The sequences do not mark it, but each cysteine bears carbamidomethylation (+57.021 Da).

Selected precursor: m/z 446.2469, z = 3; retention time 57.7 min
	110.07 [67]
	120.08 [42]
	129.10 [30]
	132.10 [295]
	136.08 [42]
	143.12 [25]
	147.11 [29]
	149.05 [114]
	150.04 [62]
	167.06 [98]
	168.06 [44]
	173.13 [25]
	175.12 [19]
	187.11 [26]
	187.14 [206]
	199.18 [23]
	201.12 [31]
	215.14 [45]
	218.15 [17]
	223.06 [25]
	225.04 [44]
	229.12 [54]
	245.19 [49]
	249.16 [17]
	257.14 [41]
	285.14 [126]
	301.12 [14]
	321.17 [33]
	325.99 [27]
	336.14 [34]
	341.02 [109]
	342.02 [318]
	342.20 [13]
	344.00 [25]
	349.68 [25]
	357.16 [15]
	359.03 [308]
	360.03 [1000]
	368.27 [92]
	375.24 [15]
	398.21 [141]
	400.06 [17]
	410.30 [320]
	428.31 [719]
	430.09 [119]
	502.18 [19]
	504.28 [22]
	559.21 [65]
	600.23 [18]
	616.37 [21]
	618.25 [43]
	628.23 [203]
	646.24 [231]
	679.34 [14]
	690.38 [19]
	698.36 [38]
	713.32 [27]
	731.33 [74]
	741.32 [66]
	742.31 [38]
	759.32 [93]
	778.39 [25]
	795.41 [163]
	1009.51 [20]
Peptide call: TLIDVPGHESLR (90%)
Mods: none
Chemical formula: C58H97N17O19
Calculated monoisotopic mass: 1335.7147 Da
Precursor error: +3.1 ppm
Matched intensity: 13%
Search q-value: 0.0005
Protein match: Signal recognition particle receptor subunit beta (srprb, Q6DGW3)
Peptide ends: one end was not made by the enzyme
Residues the ladder does not order: T1-L2, D4-V5, S10-L11
Interpreted peaks:
175.12 → y1
375.24 → y3
504.28 → y4
321.17 → y5^2+
698.36 → y6
349.68 → y6^2+
795.41 → y7
398.21 → y7^2+
1009.51 → y9
215.14 → b2
778.39 → y7-NH3
187.14 → a2
110.07 → imm. H

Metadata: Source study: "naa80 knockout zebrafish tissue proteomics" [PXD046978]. The material is from Danio rerio. Tissue lysis in NP-40 buffer, reduction/alkylation, protein aggregation capture on magnetic beads, trypsin/LysC digestion, C18 desalting; nanoLC 50 cm C18, 195 min gradient, Orbitrap Exploris 480 DDA Top15 HCD. Recorded for this sample: material: gut; genotype: wild type. Digestion: trypsin. The instrument in this experiment was Orbitrap Exploris 480; ions were fragmented by HCD.